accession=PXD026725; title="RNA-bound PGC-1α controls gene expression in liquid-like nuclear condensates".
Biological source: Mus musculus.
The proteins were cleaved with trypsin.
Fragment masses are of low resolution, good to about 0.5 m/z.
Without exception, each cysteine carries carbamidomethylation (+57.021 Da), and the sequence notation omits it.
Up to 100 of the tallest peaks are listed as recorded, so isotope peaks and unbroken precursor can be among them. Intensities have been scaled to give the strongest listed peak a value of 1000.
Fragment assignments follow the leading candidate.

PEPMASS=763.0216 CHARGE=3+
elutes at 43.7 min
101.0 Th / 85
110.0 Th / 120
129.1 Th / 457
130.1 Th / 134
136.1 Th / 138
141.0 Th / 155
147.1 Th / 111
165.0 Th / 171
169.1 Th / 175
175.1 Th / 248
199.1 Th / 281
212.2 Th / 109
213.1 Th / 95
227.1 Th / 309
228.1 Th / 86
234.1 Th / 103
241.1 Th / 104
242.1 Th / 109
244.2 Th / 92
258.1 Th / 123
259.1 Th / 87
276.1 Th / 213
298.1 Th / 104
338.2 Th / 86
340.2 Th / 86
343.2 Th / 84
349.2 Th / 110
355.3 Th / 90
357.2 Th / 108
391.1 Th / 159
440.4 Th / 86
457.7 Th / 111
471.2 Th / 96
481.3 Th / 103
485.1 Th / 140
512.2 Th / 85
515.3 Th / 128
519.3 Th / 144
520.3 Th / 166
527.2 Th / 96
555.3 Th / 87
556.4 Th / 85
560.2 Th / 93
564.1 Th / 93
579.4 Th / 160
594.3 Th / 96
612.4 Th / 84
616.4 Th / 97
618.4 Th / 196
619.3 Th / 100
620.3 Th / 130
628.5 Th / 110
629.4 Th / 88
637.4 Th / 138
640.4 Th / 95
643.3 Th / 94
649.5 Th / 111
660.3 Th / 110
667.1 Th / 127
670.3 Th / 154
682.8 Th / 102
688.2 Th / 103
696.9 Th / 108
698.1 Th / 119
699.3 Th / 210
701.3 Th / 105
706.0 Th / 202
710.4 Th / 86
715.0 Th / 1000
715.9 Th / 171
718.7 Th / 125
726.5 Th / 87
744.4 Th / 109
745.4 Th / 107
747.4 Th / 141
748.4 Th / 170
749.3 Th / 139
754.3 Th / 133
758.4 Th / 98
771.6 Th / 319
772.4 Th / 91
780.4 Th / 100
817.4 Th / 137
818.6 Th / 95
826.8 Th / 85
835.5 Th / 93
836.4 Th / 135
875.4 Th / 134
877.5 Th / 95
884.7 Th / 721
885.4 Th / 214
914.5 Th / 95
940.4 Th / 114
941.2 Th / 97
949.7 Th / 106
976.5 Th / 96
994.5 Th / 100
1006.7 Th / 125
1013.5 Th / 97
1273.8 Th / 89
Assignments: 175.1 y1 +R, 660.3 y5, 594.3 y10²⁺, 715.0 y13²⁺ +PGS, 771.6 y14²⁺ +L, 884.7 y16²⁺ +PE, 1006.7 y18²⁺ +DE, 276.1 b2 +M(ox)Q, 391.1 b3 +D, 520.3 b4 +E, 1013.5 b9, 699.3 b13²⁺, 258.1 b2-H2O
First choice: M(ox)QDEPELPGSPEATETRVER, probability 0.99
Elemental formula: C93H151N27O38S
Explained intensity: 25%
Bonds covered: 10 of 19
Observed mass: 2286.043 Da
Order not shown by the fragments: M1-Q2, P5-E6, P8-G9, P11-A13, T14-E15, T16-E19